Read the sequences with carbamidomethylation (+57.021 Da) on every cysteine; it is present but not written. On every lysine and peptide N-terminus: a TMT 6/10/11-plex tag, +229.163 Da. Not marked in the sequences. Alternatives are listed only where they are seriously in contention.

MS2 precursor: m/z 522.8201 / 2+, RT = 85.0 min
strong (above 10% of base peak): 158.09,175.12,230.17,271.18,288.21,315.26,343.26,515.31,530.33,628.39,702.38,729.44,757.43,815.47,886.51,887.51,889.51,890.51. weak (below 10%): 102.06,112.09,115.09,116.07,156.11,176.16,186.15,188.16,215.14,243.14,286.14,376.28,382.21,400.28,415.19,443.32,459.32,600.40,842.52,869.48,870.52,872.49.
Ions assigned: 175.12 (y1), 288.21 (y2), 530.33 (y4), 702.38 (y6), 343.26 (b1), 400.28 (b2), 515.31 (b3), 628.39 (b4), 757.43 (b5), 870.52 (b6), 158.09 (y1-17), 271.18 (y2-17), 315.26 (a1), 600.40 (a4), 729.44 (a5), 842.52 (a6), 215.14 (internal-LE-28), 243.14 (internal-LE), 286.14 (internal-GDL), 415.19 (internal-GDLE), 102.06 (imm. E), 112.09 (imm. R-17), 230.17 (intact tag)
Interpretation: IGDLELR, probability 99%
Modifications: only the fixed ones | Formula: C43[13C]4H82N11[15N]O14 | Theoretical neutral mass: 1043.6178 Da | Intensity explained: 76% | Cleavages seen: 6 of 6 | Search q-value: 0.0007 | From protein: Stage 0 sporulation protein A homolog (Dhaf_0287, B8G0T6) | Measured neutral mass: 1043.626 Da

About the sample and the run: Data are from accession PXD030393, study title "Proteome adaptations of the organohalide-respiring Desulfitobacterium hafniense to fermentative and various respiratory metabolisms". The sample was obtained from Desulfitobacterium hafniense DCB-2. The sample: strain: DCB-2; material: cells; extract: OFF-Gel peptide fraction; fraction: 01. Enzymatic digestion was performed using trypsin. Mass spectrometer Orbitrap Fusion Lumos, fragmentation HCD.